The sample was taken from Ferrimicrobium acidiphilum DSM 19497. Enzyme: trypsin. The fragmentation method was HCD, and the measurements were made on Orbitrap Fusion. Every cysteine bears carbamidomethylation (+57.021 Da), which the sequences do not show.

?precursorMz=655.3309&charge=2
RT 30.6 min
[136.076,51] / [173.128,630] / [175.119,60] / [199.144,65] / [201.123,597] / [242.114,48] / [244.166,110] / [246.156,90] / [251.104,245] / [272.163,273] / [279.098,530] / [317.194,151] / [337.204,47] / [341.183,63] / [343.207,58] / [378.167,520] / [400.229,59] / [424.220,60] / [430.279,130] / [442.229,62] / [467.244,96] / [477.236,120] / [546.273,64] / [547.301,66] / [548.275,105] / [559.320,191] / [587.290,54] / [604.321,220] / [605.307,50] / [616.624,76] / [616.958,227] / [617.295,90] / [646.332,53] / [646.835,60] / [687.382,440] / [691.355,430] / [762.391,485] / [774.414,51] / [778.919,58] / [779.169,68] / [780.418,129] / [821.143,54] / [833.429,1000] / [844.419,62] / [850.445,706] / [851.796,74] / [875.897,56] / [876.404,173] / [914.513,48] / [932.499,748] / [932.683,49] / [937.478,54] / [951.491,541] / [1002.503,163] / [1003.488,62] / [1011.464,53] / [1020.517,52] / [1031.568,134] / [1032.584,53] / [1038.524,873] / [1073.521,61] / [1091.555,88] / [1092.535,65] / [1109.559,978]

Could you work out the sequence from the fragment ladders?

Precursor m/z 655.3309, charge 2+, neutral mass 1308.647 Da.

Start at 19.018 (water plus a proton) and follow the y series from the C-terminus:
y1 175.119: +156.101 = R
y3 343.207: +168.088 = a gap that could be A + P
y4 400.229: +57.022 = G
y5 547.301: +147.072 = F
y6 604.321: +57.020 = G
y7 691.355: +87.034 = S
y8 762.391: +71.036 = A
y9 833.429: +71.038 = A
y10 932.499: +99.070 = V
y11 1031.568: +99.069 = V
Mass difference, last y ion to MH+: 278.09 = a gap that could be D + Y, or M + M(+15.99)

Take a proton (1.007) as the start and read the b series from the N-terminus:
b2 279.098: +278.091 = a gap that could be D + Y, or F + M, or M + M(+15.99)
b3 378.167: +99.069 = V
b4 477.236: +99.069 = V
b5 548.275: +71.039 = A

Together the steps give [278.091 Da]VVAASGFG[168.088 Da]R, with each open stretch written as its mass.

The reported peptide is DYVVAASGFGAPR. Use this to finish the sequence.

278.091 = DY (calculated 278.090)
168.088 = AP (calculated 168.090)
The peptide's calculated mass is 1308.646 Da.

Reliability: 0.99
Peak identities:
mz,ion
136.08,Imm-Y
175.12,y_1+
251.10,a_2+
279.10,b_2+
343.21,y_3+
378.17,b_3+
400.23,y_4+
477.24,b_4+
547.30,y_5+
548.28,b_5+
587.29,y_6-NH3+
604.32,y_6+
646.33,parent-H2O++
646.84,parent-H2O++ M+1
691.36,y_7+
762.39,y_8+
833.43,y_9+
932.50,y_10+
1031.57,y_11+
Likely co-fragmented peptide: SLASTYQELAAR/2 at m/z 655.34, with b_2+ 201.12, y_2+ 246.16, b_3+ 272.16, y_3+ 317.19, y_4+ 430.28, y_5+ 559.32, y_6+ 687.38, y_7+ 850.45, y_8+ 951.49, y_9+ 1038.52, y_10+ 1109.56